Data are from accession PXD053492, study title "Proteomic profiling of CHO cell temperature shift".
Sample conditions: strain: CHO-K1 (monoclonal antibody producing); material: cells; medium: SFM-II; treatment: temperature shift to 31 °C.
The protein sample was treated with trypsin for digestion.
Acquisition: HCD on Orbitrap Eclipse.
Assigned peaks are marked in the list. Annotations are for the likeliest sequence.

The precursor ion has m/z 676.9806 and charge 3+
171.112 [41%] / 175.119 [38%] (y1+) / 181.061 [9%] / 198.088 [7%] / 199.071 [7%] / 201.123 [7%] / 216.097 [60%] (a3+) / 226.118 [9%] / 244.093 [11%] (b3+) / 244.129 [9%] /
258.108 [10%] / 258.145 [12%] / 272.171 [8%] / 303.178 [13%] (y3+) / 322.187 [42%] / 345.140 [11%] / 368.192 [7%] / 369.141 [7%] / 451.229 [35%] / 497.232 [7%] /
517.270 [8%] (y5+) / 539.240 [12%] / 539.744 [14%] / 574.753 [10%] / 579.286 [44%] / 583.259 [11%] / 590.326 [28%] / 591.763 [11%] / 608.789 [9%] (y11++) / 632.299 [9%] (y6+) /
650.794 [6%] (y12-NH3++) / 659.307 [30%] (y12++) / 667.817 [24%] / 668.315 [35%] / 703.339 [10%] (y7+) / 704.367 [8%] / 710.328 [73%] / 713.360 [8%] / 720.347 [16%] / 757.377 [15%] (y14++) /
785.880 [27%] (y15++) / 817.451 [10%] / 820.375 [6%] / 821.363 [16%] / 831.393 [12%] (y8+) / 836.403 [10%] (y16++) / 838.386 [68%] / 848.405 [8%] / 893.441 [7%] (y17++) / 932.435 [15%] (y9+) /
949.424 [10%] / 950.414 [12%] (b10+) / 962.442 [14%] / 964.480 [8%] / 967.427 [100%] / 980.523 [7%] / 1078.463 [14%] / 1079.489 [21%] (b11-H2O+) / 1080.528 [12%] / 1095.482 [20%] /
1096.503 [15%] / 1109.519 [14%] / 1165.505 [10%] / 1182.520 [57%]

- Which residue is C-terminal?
  Arginine (R)

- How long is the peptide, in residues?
  Residues: 20.

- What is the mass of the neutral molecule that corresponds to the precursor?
  Neutral mass = 3 × (m/z − 1.00728) = 2027.920 Da.

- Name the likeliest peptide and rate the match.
  AGDNTGPVTHFTQADVDAGR, probability 99%

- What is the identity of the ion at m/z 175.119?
  At m/z 175.119 the ion is y1+, which denotes the last residue (R), charge 1+.

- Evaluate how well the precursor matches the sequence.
  Error -4.8 ppm vs. calculated m/z 676.9838.

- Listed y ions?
  y1, y3, y5, y6, y7, y8, y9, y11, y12, y14, y15, y16 and y17.